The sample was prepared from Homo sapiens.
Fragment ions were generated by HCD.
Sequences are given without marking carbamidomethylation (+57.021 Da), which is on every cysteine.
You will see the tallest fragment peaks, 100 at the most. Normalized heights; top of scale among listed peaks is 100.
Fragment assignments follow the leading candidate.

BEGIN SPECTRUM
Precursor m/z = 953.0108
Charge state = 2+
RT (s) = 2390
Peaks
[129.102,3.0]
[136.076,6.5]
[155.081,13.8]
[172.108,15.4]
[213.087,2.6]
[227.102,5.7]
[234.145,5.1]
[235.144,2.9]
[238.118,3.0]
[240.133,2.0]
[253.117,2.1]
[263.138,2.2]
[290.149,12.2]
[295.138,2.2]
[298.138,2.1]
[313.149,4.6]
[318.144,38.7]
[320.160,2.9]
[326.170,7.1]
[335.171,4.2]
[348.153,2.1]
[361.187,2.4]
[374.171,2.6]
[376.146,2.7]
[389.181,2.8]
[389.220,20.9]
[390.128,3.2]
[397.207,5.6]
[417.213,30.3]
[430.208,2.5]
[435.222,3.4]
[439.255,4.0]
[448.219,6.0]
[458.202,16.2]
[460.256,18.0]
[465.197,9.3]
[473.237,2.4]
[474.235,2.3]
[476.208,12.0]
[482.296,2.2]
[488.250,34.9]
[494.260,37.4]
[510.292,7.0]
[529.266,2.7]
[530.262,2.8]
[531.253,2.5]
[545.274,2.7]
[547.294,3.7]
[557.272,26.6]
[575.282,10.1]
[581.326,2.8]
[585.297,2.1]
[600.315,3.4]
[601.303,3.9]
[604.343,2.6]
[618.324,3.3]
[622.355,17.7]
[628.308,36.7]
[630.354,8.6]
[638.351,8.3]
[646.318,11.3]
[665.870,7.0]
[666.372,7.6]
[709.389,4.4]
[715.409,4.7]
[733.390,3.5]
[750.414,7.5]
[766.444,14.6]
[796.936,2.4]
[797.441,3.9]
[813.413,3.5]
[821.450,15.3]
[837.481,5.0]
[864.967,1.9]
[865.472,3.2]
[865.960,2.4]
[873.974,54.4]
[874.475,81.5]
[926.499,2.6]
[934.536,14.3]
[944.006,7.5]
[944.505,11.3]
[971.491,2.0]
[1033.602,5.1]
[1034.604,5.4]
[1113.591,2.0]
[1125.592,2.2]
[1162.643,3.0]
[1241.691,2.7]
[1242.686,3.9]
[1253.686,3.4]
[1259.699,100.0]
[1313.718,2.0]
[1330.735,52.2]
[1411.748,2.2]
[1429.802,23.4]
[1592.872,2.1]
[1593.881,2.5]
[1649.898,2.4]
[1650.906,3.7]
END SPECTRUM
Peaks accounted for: 234.145 y2, 397.207 y3, 494.260 y4, 622.355 y5, 750.414 y6, 821.450 y7, 934.536 y8, 1033.602 y9, 1162.643 y10, 1259.699 y11, 630.354 y11++, 1330.735 y12, 665.870 y12++, 1429.802 y13, 715.409 y13++, 1592.872 y14, 796.936 y14++, 1649.898 y15, 873.974 y16++, 313.149 b4, 575.282 b6, 646.318 b7, 971.491 b10, 1411.748 b14, 129.102 y1-H2O, 604.343 y5-H2O, 733.390 y6-NH3, 1241.691 y11-H2O, 1313.718 y12-NH3, 864.967 y16-H2O++, 238.118 b3-H2O, 295.138 b4-H2O, 458.202 b5-H2O, 557.272 b6-H2O, 628.308 b7-H2O, 618.324 a7, 944.006 precursor-H2O++, 155.081 int(PG), 227.102 int(PE), 235.144 int(YV-CO), 263.138 int(YV), 298.138 int(APE), 318.144 int(PGY), 320.160 int(GYV), 326.170 int(PEV), 348.153 int(PYS), 389.220 int(KPY), 417.213 int(PGYV), 439.255 int(PEVL), 488.250 int(PGYVA), 510.292 int(PEVLA), 638.351 int(PEVLAQ), 136.076 Imm-Y, 666.372 y12++ iso1, 797.441 y14++ iso1, 865.472 y16-H2O++ iso1, 874.475 y16++ iso1, 944.505 precursor-H2O++ iso1, 1034.604 y9 iso1, 1242.686 y11-H2O iso1, 1593.881 y14 iso1, 1650.906 y15 iso1
Call: GTPGYVAPEVLAQKPYSK - 99%
PTMs: none | Formula: C88H137N21O26 | Theoretical neutral mass: 1904.0044 Da | Backbone bonds with an ion: 15 of 17 | Neutral mass: 1904.007 Da